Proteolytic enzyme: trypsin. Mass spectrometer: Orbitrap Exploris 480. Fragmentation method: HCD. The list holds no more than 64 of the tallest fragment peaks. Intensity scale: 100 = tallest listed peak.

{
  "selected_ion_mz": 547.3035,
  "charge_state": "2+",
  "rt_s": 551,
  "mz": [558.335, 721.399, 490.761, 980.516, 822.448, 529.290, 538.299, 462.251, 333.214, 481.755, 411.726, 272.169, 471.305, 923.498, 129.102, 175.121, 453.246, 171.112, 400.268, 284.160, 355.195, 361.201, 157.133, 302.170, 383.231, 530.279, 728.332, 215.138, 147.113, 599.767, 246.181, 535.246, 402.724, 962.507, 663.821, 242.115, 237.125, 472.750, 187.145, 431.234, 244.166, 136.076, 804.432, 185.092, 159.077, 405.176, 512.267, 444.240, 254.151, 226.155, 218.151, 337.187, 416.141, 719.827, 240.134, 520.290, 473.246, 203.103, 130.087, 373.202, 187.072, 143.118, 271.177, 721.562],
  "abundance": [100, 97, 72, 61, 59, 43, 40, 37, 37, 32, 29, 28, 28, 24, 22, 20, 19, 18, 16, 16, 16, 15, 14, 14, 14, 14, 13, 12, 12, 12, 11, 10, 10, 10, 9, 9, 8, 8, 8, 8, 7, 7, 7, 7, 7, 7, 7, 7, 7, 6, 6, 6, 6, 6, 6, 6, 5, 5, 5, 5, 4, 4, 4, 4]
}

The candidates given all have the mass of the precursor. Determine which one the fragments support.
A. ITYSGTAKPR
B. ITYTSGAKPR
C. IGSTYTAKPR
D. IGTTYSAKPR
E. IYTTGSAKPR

D; IGTTYSAKPR.

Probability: 0.99
Peak annotations: 136.076 -> Y immonium; 143.118 -> a2; 159.077 -> internal GT; 171.112 -> b2; 175.121 -> y1; 185.092 -> internal TT-18; 203.103 -> internal TT; 226.155 -> internal KP; 244.166 -> a3; 254.151 -> b3-18; 272.169 -> y2; 355.195 -> b4-18; 361.201 -> y6^2; 373.202 -> b4; 400.268 -> y3; 402.724 -> b8-18^2; 411.726 -> b8^2; 453.246 -> y8-18^2; 462.251 -> y8^2; 471.305 -> y4; 481.755 -> y9-18^2; 490.761 -> y9^2; 538.299 -> precursor-18^2; 558.335 -> y5; 721.399 -> y6; 804.432 -> b8-18; 822.448 -> b8; 923.498 -> y8; 962.507 -> y9-18; 980.516 -> y9